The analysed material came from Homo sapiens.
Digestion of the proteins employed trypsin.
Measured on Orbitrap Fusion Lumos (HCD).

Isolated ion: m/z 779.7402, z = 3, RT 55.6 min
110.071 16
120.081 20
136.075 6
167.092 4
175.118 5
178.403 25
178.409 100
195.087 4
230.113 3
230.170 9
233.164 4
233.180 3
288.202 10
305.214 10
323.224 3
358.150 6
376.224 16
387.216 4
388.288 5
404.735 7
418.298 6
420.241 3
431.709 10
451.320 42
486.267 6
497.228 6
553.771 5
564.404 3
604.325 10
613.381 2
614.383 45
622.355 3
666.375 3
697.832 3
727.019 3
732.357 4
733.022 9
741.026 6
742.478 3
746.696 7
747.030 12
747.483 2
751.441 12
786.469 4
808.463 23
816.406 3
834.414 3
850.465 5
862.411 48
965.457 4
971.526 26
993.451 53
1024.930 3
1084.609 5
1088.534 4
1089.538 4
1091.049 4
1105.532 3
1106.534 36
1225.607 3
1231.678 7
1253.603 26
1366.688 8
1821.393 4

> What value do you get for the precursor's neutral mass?
Neutral mass = 3 × (m/z − 1.00728) = 2336.199 Da.

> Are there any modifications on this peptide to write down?
Yes (a TMTpro tag on the N-terminus and a TMTpro tag on K14).

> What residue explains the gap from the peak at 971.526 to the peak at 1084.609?
The difference is 113.083, which corresponds to leucine or isoleucine (L/I), residue mass 113.084.

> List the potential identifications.
(+304.21)-PSDEEMLFIYGHYK(+304.21) (confident, 99%)

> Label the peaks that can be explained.
110.071 -> imm H, 120.081 -> imm F, 136.075 -> imm Y, 167.092 -> int GH-CO, 195.087 -> int GH, 305.214 -> whole tag, 358.150 -> int YGH, 376.224 -> y3²⁺, 404.735 -> y4²⁺, 451.320 -> y1, 486.267 -> y5²⁺, 604.325 -> b3, 614.383 -> y2, 751.441 -> y3, 808.463 -> y4, 834.414 -> a5, 862.411 -> b5, 965.457 -> a6, 971.526 -> y5, 993.451 -> b6, 1084.609 -> y6, 1088.534 -> b7-H2O, 1089.538 -> b7-H2O iso1, 1106.534 -> b7, 1225.607 -> a8, 1231.678 -> y7, 1253.603 -> b8, 1366.688 -> b9

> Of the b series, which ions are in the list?
b3, b5, b6, b7, b8 and b9.

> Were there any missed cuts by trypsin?
No site was missed.